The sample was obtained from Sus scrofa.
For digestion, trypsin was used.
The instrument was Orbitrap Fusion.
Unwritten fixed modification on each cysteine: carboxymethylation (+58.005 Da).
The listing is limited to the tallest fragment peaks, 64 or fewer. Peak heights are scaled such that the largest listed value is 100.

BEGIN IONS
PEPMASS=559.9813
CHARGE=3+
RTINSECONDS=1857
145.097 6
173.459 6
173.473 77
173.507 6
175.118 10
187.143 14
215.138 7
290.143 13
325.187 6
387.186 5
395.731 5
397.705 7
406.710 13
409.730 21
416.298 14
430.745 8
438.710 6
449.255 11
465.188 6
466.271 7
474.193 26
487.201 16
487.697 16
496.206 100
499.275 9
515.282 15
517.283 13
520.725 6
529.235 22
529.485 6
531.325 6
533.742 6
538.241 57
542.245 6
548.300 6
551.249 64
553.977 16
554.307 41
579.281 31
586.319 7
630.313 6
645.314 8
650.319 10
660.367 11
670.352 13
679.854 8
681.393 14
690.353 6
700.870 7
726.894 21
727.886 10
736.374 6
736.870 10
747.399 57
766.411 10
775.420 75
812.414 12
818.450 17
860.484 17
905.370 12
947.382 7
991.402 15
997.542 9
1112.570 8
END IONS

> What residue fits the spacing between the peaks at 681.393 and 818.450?
Observed 137.057, residue mass 137.059, matched to histidine (H).

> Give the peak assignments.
[(175.12, "y1 +R"), (416.30, "y3 +KL"), (531.33, "y4 +D"), (660.37, "y5 +E"), (747.40, "y6 +S"), (860.48, "y7 +L"), (430.75, "y7^2"), (997.54, "y8 +H"), (499.28, "y8^2"), (1112.57, "y9 +D"), (670.35, "y11^2 +NI"), (726.89, "y12^2 +L"), (775.42, "y13^2 +P"), (517.28, "y13^3"), (681.39, "b6"), (818.45, "b7 +H"), (409.73, "b7^2"), (466.27, "b8^2 +L"), (766.41, "y13-H2O^2"), (553.98, "p-H2O^3"), (554.31, "p-NH3^3"), (325.19, "int(PLN)"), (690.35, "int(PLNIDH)")]

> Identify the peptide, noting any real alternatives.
1) KPLNIDHLSEDKLR (prob. 0.99)